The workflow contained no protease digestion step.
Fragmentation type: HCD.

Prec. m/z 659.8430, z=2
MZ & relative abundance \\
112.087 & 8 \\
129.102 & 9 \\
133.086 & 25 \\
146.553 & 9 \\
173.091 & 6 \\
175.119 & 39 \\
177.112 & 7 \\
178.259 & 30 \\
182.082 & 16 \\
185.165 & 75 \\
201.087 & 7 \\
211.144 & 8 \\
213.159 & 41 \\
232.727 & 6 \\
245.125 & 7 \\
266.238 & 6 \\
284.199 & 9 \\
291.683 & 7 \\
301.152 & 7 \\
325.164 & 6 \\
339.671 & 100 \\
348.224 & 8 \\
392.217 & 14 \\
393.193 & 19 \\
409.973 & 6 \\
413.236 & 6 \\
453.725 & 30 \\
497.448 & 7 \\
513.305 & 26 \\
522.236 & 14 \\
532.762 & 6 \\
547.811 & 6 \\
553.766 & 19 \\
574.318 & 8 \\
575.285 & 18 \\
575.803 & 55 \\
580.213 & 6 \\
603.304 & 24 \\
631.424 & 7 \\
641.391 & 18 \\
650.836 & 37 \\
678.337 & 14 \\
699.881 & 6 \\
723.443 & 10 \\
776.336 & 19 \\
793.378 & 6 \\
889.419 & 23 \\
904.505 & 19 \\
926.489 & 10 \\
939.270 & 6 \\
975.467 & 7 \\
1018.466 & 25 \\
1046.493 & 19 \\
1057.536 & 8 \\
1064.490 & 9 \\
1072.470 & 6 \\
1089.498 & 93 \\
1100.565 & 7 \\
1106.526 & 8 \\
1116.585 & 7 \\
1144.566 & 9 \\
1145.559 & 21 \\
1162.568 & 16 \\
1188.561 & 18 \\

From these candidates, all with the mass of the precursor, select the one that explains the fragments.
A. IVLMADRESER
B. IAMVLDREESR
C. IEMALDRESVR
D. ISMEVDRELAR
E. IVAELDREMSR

E, IVAELDREMSR. Matched b and y ions per candidate: 6 for A, 4 for B, 3 for C, 3 for D and 15 for E.

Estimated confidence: 99%
Peaks accounted for:
imm R-NH3 112.087
int AE-CO 173.091
y1 175.119
a2 185.165
int AE 201.087
b2 213.159
y2-NH3 245.125
b3 284.199
y5²⁺ 339.671
y3 393.193
b4 413.236
y7²⁺ 453.725
y4 522.236
y9²⁺ 553.766
y10²⁺ 603.304
parent-H2O²⁺ 650.836
y5 678.337
y6-NH3 776.336
y7-NH3 889.419
b8 926.489
y8-NH3 1018.466
b9 1057.536
y9-NH3 1089.498
y9 1106.526
b10 1144.566
y10-NH3 1188.561